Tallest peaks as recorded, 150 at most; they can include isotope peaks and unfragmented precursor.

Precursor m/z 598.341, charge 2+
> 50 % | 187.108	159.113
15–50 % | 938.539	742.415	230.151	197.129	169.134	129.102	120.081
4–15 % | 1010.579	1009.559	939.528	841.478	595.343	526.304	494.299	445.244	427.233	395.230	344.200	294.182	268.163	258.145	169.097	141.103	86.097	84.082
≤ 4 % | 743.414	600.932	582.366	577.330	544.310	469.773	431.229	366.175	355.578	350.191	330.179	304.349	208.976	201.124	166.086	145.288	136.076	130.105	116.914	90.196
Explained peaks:
166.086  y1
294.182  y2
395.230  y3
494.299  y4
595.343  y5
742.415  y6
841.478  y7
938.539  y8
469.773  y8(2+)
1009.559  y9
187.108  b2
258.145  b3
577.330  y5-H2O
169.097  b2-H2O
159.113  a2
230.151  a3
169.134  internal PV-CO
197.129  internal PV
201.124  internal TV
344.200  internal PVF
445.244  internal PVFT
544.310  internal PVFTV
84.082  imm(K-NH3)
120.081  imm(F)
743.414  y6 13C
Putative peptide: SVAPVFTVTKF
Posterior probability: 0.99
Also possible: -
Modified residues: none
Elemental formula: C58H90N12O15
Calculated mass: 1194.6649 Da
Explained intensity: 79%
Backbone bonds with an ion: 9 of 10
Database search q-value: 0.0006
Protein: Magnesium transporter MRS2 homolog, mitochondrial (MRS2, Q9HD23)
Protein positions: 81-91
Organism: Homo sapiens
Neutral mass: 1194.667 Da
Residues the ladder does not order: S1-V2

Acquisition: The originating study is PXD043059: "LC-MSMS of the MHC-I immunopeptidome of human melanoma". Sample origin: Homo sapiens. No protease was added before measurement. The measurements were made on orbitrap.